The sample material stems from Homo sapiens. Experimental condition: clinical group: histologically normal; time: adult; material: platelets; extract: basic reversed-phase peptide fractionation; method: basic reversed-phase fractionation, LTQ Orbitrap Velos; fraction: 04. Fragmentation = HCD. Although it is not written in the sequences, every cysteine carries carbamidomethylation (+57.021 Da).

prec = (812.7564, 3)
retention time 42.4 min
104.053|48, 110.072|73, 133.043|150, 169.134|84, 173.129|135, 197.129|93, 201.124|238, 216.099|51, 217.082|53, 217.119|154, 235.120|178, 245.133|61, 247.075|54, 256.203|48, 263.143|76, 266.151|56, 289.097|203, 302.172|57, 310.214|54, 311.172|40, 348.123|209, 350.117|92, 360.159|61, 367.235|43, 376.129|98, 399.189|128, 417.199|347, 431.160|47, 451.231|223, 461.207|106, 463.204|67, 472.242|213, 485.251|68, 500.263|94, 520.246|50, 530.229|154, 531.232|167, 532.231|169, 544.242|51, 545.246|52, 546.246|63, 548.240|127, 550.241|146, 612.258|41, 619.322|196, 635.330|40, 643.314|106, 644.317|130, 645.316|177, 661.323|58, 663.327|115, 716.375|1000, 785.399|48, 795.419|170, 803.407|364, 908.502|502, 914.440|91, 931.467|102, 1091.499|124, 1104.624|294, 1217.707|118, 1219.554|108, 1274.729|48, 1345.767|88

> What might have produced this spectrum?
{"IFSHPNVLPVLGACQSPPAPHPT": "99%"}

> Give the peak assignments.
y2 = 217.119, y4 = 451.231, y6 = 619.322, y7 = 716.375, y8 = 803.407, y9 = 931.467, y10 = 1091.499, y12 = 1219.554, b4 = 485.251, b7 = 795.419, b8 = 908.502, b10 = 1104.624, b11 = 1217.707, b12 = 1274.729, b13 = 1345.767, y8-H2O = 785.399, y9-NH3 = 914.440, int(PV-CO) = 169.134, int(PV) = 197.129, int(QS) = 216.099, int(HP) = 235.120, int(PPA) = 266.151, int(CQ) = 289.097, int(VLP) = 310.214, int(PNV) = 311.172, int(PVLG) = 367.235, int(CQS) = 376.129, int(PPAPH) = 500.263, imm(H) = 110.072, imm(C(cam)) = 133.043

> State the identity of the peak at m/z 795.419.
The identity of the m/z 795.419 peak is b7: the first 7 residues (IFSHPNV), charge 1+.